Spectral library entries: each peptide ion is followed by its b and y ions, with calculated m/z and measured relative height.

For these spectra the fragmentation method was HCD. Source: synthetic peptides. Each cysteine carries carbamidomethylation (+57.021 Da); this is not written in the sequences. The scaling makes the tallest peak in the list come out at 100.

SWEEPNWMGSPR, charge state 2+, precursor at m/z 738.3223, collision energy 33
<peaks>
(175.119 6) y1
(272.172 13) y2
(274.119 69) b2
(359.204 4) y3
(403.161 20) b3
(416.225 22) y4
(472.724 7) y8 2+
(532.204 4) b4
(547.266 19) y5
(733.345 9) y6
(847.388 7) y7
(929.379 1) b7
(944.441 100) y8
(1073.483 20) y9
(1202.526 33) y10
</peaks>

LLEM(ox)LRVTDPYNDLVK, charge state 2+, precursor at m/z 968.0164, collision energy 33
<peaks>
(147.113 56) y1
(227.175 25) b2
(246.181 45) y2
(359.265 33) y3
(474.292 11) y4
(588.335 9) y5
(674.352 13) b11 2+
(788.887 35) b13 2+
(848.451 98) y7
(972.555 27) b8
(1087.582 100) b9
(1347.698 15) b11
(1576.768 17) b13
</peaks>

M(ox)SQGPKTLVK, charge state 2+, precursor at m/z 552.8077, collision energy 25
<peaks>
(147.113 100) y1
(235.075 26) b2
(246.181 35) y2
(359.265 10) y3
(363.133 24) b3
(373.679 4) b7 2+
(420.155 7) b4
(430.221 15) b8 2+
(435.774 20) y8 2+
(460.313 8) y4
(479.290 8) y9 2+
(479.755 11) b9 2+
(645.302 4) b6
(685.461 17) y6
(742.482 64) y7
(746.350 9) b7
(859.434 40) b8
(870.541 23) y8
(957.573 12) y9
(958.503 83) b9
</peaks>

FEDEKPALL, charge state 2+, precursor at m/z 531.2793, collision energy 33
<peaks>
(132.102 46) y1
(245.186 28) y2
(277.118 73) b2
(316.223 2) y3
(392.145 20) b3
(409.190 2) b7 2+
(413.276 100) y4
(465.732 1) b8 2+
(521.188 10) b4
(541.371 25) y5
(649.283 6) b5
(670.413 26) y6
(746.336 2) b6
(785.440 98) y7
(817.373 31) b7
(914.483 43) y8
(930.457 20) b8
</peaks>

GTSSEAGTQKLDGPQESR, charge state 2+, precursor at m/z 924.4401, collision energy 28
<peaks>
(159.076 1) b2
(175.119 5) y1
(262.151 15) y2
(391.194 3) y3
(462.183 1) b5
(533.220 4) b6
(590.242 2) b7
(616.305 8) y5
(629.823 1) y11 2+
(658.334 13) y12 2+
(673.326 100) y6
(691.289 3) b8
(693.852 27) y13 2+
(758.374 7) y14 2+
(788.353 26) y7
(801.890 9) y15 2+
(819.348 5) b9
(845.406 17) y16 2+
(895.929 3) y17 2+
(901.437 30) y8
(947.443 5) b10
(1029.532 20) y9
(1060.527 13) b11
(1157.591 14) y10
(1175.554 59) b12
(1232.575 4) b13
(1258.639 6) y11
(1315.660 21) y12
(1386.697 14) y13
(1515.740 3) y14
(1586.729 5) b16
</peaks>

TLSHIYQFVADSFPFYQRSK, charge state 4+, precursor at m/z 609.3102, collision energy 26
<peaks>
(147.113 6) y1
(215.139 37) b2
(302.171 2) b3
(422.222 8) b7 2+
(439.230 2) b4
(463.248 39) y7 2+
(495.756 7) b8 2+
(536.782 6) y8 2+
(545.290 4) b9 2+
(552.314 3) b5
(580.298 15) y9 2+
(580.809 13) b10 2+
(637.812 18) y10 2+
(638.322 14) b11 2+
(673.330 71) y11 2+
(681.368 7) y5
(681.838 3) b12 2+
(715.377 5) b6
(722.865 17) y12 2+
(734.365 3) b18 3+
(740.701 100) y18 3+
(778.395 12) y19 3+
(796.399 15) y13 2+
(843.436 7) b7
(860.428 6) y14 2+
(925.489 24) y7
(941.960 5) y15 2+
(990.504 12) b8
</peaks>

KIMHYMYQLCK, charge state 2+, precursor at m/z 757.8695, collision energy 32
<peaks>
(147.113 29) y1
(242.186 7) b2
(307.143 100) y2
(373.227 11) b3
(420.228 36) y3
(510.286 26) b4
(548.259 23) b8 2+
(571.760 32) y8 2+
(604.801 11) b9 2+
(637.280 47) y9 2+
(673.349 16) b5
(684.817 9) b10 2+
(693.822 19) y10 2+
(711.349 25) y5
(804.390 12) b6
(842.390 34) y6
(1005.453 68) y7
(1095.511 29) b8
(1142.512 48) y8
(1208.595 35) b9
(1273.553 36) y9
(1368.626 10) b10
</peaks>